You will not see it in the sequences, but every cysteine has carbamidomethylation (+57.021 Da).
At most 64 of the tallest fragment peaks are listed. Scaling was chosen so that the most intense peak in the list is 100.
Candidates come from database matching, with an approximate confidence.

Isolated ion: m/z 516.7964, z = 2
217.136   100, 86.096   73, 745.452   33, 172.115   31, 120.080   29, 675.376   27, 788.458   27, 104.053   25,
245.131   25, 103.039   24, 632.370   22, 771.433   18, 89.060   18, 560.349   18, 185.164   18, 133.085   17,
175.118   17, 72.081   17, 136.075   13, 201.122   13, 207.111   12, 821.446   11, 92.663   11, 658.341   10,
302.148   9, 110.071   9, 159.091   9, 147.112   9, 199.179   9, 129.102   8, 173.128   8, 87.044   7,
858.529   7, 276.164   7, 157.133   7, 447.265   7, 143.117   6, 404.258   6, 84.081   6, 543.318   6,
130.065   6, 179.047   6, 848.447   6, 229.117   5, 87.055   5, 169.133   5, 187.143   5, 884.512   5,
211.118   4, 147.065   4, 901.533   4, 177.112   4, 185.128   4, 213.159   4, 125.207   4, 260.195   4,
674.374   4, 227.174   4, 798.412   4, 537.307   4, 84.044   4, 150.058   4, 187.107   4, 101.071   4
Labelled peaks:
- 175.118: y1 +R
- 276.164: y2 +T
- 447.265: y3 +K(+43.01)
- 560.349: y4 +I
- 675.376: y5 +D
- 788.458: y6 +L
- 901.533: y7 +L
- 245.131: b2 +ML
- 543.318: y4-17
- 771.433: y6-17
- 884.512: y7-17
- 217.136: a2
- 199.179: int(LL-28)
- 201.122: int(LD-28)
- 227.174: int(LL)
- 229.117: int(LD)
- 86.096: imm. L/I
- 104.053: imm. M
Ranked matches:
1) MLLDIK(+43.01)TR, 90%
Formula: C44H81N13O13S | Calculated monoisotopic mass: 1031.5798 Da | Precursor mass error: -1.5 ppm | Share of listed intensity explained: 47% | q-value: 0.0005 | Measured neutral mass: 1031.578 Da | Residues the ladder does not order: none

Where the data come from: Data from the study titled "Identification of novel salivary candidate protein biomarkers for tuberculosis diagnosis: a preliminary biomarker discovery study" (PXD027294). In terms of species, the sample is from Homo sapiens. Recorded for this sample: material: saliva. For digestion, trypsin was used. Acquired on Q Exactive with HCD.